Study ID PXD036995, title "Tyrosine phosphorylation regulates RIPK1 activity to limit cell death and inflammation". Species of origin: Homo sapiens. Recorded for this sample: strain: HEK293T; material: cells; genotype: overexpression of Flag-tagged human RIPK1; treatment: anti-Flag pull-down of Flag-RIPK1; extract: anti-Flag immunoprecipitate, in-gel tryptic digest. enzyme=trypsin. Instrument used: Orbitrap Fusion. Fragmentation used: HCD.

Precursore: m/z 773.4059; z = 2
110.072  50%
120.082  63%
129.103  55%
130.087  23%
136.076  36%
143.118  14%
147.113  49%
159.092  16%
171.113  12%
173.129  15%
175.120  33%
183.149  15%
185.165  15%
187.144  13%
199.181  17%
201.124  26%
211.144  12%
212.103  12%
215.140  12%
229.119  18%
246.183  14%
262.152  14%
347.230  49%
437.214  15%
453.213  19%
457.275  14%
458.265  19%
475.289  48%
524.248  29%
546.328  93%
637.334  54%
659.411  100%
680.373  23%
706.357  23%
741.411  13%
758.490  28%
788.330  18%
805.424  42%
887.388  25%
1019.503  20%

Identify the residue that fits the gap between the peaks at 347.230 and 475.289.
That is a gap of 128.059, so it matches glutamine (Q) (residue mass 128.059).

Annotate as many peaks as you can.
147.113 -> y1 +K | 246.183 -> y2 +V | 347.230 -> y3 +T | 475.289 -> y4 +Q | 546.328 -> y5 +A | 659.411 -> y6 +L | 201.124 -> b2 +SL | 453.213 -> b4 +HD | 524.248 -> b5 +A | 637.334 -> b6 +L | 788.330 -> b7 +C(triox) | 887.388 -> b8 +V | 129.103 -> y1-H2O | 130.087 -> y1-NH3 | 457.275 -> y4-H2O | 458.265 -> y4-NH3 | 173.129 -> a2 | 437.214 -> internal-LHDA | 110.072 -> imm H

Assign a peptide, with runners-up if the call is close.
SLHDALC(triox)VLAQTVK, good, 90%

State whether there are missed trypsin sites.
None present.